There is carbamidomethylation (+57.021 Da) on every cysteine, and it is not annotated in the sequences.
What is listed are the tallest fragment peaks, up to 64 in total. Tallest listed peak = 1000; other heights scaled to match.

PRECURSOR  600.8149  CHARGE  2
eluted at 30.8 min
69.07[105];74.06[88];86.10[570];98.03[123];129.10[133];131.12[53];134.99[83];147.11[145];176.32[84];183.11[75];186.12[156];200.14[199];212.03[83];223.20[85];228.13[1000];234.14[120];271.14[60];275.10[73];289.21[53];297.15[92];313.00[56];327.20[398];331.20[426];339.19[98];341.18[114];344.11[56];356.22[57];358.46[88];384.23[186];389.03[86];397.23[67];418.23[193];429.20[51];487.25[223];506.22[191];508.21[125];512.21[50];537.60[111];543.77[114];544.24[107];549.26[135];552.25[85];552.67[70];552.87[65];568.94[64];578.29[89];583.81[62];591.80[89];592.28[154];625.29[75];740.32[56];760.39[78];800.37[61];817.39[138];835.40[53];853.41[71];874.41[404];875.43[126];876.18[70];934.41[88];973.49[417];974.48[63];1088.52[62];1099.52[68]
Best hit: LNVGGNDISPSK (prob. 99%)
Modifications: none
Error: +0.5 ppm
Share of listed intensity explained: 53%
Bonds covered: 7 of 11
Residues the ladder does not order: L1-N2, N6-I8, S11-K12
What each peak is: b2 (228.13), imm(L/I) (86.10), y3 (331.20), y10 (973.49), y9 (874.41), b3 (327.20), y10(2+) (487.25), a2 (200.14), y4 (418.23), b4 (384.23), y8 (817.39), y2 (234.14), p-H2O(2+) (591.80), y7 (760.39), b9-NH3 (853.41), y8-NH3 (800.37), int(NVG) (271.14), y9-NH3(2+) (429.20)

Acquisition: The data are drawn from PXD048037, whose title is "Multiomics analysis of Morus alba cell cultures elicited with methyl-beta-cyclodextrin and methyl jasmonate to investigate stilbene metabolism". The sample analysed here came from Morus alba. Sample details: material: suspension culture cells; extract: total protein, phenol extraction, tryptic digest. enzyme=trypsin. Measured on 6550 iFunnel Q-TOF LC/MS (CID).